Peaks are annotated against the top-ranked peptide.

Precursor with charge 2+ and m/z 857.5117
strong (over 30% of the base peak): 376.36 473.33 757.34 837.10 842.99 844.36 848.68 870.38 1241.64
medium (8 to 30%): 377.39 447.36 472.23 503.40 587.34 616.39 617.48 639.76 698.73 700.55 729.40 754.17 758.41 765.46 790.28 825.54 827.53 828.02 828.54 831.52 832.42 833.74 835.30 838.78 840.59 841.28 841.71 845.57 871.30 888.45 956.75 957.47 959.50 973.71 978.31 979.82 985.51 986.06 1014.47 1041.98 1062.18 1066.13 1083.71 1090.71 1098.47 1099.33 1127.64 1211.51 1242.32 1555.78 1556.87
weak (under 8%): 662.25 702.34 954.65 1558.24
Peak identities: y1 +K[TMT6plex] at 376.36, y2 +P at 473.33, y3 +N at 587.34, y4 +I at 700.55, y5 +G at 757.34, y6 +L at 870.38, y7 +D at 985.51, y8 +L at 1098.47, y9 +I at 1211.51, b3 +[TMT6plex]-SGE at 503.40, b4 +I at 616.39, b5 +L at 729.40, b6 +D at 844.36, b7 +L at 957.47, b8 +G at 1014.47, b9 +I at 1127.64, b10 +N at 1241.64, parent-H2O++ at 848.68, y1 13C at 377.39, y5 13C at 758.41, y6 13C at 871.30, y8 13C at 1099.33
Peptide call: [TMT6plex]-SGEILDLGINPK[TMT6plex], probability 99%
Chemical formula: C71[13C]8H134N16[15N]2O23; Backbone bonds with an ion: 9 of 11; From protein: Flavoprotein (PCC_0368, B1X4E0); Measured neutral mass: 1713.009 Da

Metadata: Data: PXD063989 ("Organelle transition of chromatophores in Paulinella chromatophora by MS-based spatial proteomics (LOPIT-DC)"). Species of origin: Paulinella chromatophora. Spatial proteomics (LOPIT-DC) of the amoeba Paulinella chromatophora to map protein localisation, including the recently acquired photosynthetic chromatophore organelle. Four independent cultures were lysed and fractionated by differential ultracentrifugation into 10 fractions plus whole cell lysate, which were TMT-labelled and pooled per replicate. Digestion protease: trypsin. Fragmentation by CID; spectra measured on Orbitrap Fusion Lumos. Fragments were measured at unit resolution, so match them within 0.5 m/z.